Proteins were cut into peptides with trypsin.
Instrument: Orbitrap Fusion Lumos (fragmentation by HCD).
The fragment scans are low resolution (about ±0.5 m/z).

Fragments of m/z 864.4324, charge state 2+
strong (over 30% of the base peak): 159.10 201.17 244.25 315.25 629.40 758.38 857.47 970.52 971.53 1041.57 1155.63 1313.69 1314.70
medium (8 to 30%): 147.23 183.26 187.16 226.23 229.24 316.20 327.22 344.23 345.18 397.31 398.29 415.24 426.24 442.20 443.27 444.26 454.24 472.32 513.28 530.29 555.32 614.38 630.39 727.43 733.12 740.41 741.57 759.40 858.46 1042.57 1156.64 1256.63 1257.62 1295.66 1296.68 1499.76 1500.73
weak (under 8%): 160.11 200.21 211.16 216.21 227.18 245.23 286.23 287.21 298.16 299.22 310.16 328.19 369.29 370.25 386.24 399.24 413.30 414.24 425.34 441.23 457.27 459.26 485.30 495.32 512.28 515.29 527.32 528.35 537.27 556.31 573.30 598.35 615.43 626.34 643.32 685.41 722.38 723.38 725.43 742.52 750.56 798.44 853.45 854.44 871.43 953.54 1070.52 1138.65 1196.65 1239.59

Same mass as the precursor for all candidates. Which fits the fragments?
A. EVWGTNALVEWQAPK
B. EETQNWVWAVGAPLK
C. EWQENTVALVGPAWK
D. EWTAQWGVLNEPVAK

Answer: A

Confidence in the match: 0.90
Fragment ions: imm W at 159.10, y2 at 244.25, y6 or b7 at 758.38, y7 at 857.47, y8 at 970.52, y12 at 1313.69, y3 at 315.25, a2 at 201.17, y10 at 1155.63, y12 isotope at 1314.70, y5 at 629.40, y9 at 1041.57, y8 isotope at 971.53, y13-H2O++ at 741.57, y11 at 1256.63, y7 isotope at 858.46, y6-H2O or b7-H2O at 740.41, y10 isotope at 1156.64, y4 at 443.27, b2 at 229.24, y9 isotope at 1042.57, y13 at 1499.76, y11 isotope at 1257.62, y4-NH3 at 426.24, b4 at 472.32, b3-H2O at 397.31, y13 isotope at 1500.73, b4-H2O at 454.24, y12-NH3 at 1296.68, b3 at 415.24, y5 isotope at 630.39, y2-H2O at 226.23, b5-H2O at 555.32, y1 at 147.23, y12-H2O at 1295.66, y13++ at 750.56, b8-NH3 at 854.44, b8 at 871.43, b2-H2O at 211.16, y4-H2O at 425.34, y11-NH3 at 1239.59, y3-NH3 at 298.16, b5 at 573.30, b8-H2O at 853.45, y10-NH3 at 1138.65